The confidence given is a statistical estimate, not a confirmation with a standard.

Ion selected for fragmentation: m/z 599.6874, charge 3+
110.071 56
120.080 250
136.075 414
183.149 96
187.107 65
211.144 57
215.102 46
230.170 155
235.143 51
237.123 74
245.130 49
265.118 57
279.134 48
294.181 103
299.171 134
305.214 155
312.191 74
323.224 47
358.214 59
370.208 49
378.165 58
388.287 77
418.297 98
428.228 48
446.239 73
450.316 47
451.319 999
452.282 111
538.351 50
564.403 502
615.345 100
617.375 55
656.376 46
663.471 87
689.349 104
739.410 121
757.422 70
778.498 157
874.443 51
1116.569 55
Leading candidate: QGIFPITYVDVLK(tmtpro)
Conf.: very strong
PTMs: a TMTpro tag on K13 | Elemental formula: C80[13C]7H138N16[15N]2O22 | Bond coverage: 8 of 12 | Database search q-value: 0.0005 | Organism: Mus musculus
Marked peaks: 120.080 = immonium F | 136.075 = immonium Y | 183.149 = int(PI-CO) | 187.107 = int(VD-CO) | 211.144 = int(PI) | 215.102 = int(VD) | 237.123 = int(TY-CO) | 245.130 = int(FP) | 265.118 = int(TY) | 294.181 = int(PIT-H2O) | 299.171 = b3 | 305.214 = tag ion | 312.191 = int(PIT) | 358.214 = int(IFP) | 378.165 = int(YVD) | 428.228 = b4-H2O | 446.239 = b4 | 451.319 = y1 | 564.403 = y2 | 656.376 = b6 | 663.471 = y3 | 689.349 = int(PITYVD) | 739.410 = b7-H2O | 757.422 = b7 | 778.498 = y4 | 1116.569 = b10-H2O

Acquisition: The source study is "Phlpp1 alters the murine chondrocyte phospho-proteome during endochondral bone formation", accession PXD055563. Sample source (organism): Mus musculus. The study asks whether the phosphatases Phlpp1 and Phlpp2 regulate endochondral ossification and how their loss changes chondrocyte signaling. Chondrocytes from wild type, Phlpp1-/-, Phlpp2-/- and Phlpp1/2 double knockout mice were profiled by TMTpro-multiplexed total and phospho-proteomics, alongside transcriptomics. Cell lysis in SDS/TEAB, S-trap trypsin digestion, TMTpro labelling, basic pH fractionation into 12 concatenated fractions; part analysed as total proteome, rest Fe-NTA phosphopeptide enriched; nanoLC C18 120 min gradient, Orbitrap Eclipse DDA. Sample conditions: material: chondrocytes; extract: total protein (unenriched); fraction: 11. The proteins were cleaved with trypsin.